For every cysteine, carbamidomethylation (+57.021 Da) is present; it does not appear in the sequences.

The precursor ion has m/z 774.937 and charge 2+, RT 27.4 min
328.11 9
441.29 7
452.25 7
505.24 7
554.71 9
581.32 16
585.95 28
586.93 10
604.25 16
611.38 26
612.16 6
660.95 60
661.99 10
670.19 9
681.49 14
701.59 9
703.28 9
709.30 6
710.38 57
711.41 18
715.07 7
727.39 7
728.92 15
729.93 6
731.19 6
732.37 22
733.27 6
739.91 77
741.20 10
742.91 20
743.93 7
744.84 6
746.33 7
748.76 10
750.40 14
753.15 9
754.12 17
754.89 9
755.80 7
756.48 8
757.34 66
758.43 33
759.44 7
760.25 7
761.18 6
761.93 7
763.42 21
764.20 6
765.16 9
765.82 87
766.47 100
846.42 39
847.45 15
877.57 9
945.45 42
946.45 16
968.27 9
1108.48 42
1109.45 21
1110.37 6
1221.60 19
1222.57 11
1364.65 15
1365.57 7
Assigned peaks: 452.25 (y3 +MK[+8.0142]R[+10.0083]), 581.32 (y4 +E), 710.38 (y5 +E), 846.42 (y6 +K[+8.0142]), 945.45 (y7 +V), 1108.48 (y8 +Y), 554.71 (y8^2), 1221.60 (y9 +L), 611.38 (y9^2), 660.95 (y10^2 +V), 328.11 (b3 +EVV), 441.29 (b4 +L), 604.25 (b5 +Y), 703.28 (b6 +V), 1364.65 (b11), 765.82 (p-H2O^2), 711.41 (y5 isotope), 847.45 (y6 isotope), 946.45 (y7 isotope), 1109.45 (y8 isotope), 1222.57 (y9 isotope), 1365.57 (b11 isotope)
Suggested sequence: EVVLYVK[+8.0142]EEMK[+8.0142]R[+10.0083] [0.99]
Intensity explained: 45%
Bond coverage: 9 of 11
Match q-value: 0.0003
From protein: eIF5-mimic protein 1 (BZW2, Q9Y6E2)
Species: Homo sapiens

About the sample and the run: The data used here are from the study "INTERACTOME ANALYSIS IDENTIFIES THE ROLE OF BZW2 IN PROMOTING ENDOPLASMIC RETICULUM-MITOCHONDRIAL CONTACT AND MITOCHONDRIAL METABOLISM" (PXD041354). The sample comes from Homo sapiens. The study maps the interactome of BZW2, a little-studied cancer-promoting protein, using SILAC-labelled anti-FLAG pull-downs from HEK293 cells expressing Flag-tagged versus tag-free BZW2. Two forward and two label-swapped reverse experiments were run, and each run mixes tagged and control pull-downs, so enrichment is read from heavy/light ratios within runs. Conditions of this sample: strain: HEK293; material: cells; genotype: stable BZW2 expression; extract: anti-FLAG immunoprecipitation. Protein cleavage by trypsin. Run on Orbitrap Fusion, fragmented with CID. MS2 resolution: low (0.5 m/z tolerance).